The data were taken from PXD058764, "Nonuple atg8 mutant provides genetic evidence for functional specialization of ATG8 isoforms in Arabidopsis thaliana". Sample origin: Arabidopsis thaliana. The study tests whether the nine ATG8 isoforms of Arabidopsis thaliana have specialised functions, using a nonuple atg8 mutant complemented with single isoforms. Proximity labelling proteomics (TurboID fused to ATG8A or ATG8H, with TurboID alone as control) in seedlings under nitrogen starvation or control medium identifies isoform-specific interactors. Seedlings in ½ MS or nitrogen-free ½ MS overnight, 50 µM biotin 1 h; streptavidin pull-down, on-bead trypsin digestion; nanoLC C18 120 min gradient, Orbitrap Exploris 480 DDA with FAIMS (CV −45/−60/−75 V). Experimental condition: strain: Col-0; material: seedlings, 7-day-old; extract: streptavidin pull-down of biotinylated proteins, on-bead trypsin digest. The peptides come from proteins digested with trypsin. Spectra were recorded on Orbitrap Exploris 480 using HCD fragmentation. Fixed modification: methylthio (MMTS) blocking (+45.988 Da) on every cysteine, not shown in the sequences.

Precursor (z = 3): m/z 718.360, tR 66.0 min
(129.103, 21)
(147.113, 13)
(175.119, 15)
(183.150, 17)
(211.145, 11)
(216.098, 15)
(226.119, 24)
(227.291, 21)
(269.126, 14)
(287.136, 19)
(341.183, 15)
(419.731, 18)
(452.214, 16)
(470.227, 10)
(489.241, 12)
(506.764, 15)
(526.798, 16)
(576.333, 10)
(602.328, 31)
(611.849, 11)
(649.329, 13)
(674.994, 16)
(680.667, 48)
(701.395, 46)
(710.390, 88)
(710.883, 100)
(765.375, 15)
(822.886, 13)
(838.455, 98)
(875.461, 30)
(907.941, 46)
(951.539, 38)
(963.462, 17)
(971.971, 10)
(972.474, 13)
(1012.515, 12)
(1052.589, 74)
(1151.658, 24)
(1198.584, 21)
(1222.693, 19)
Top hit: LPQGLDTMVGEHGTQLSGGQK 99%
Molecular formula: C90H149N27O32S | Monoisotopic mass: 2152.0583 Da | Explained intensity: 33% | Precursor neutral mass: 2152.058 Da
Explained peaks:
  147.11 y1
  875.46 y9
  506.76 y10(2+)
  1198.58 y12
  649.33 y13(2+)
  765.38 y15(2+)
  822.89 y16(2+)
  907.94 y18(2+)
  971.97 y19(2+)
  680.67 y20(3+)
  211.15 b2
  1012.52 b10
  129.10 y1-H2O
  963.46 y19-NH3(2+)
  183.15 a2
  269.13 internal GTQ-H2O
  287.14 internal GTQ
  972.47 y19(2+) isotope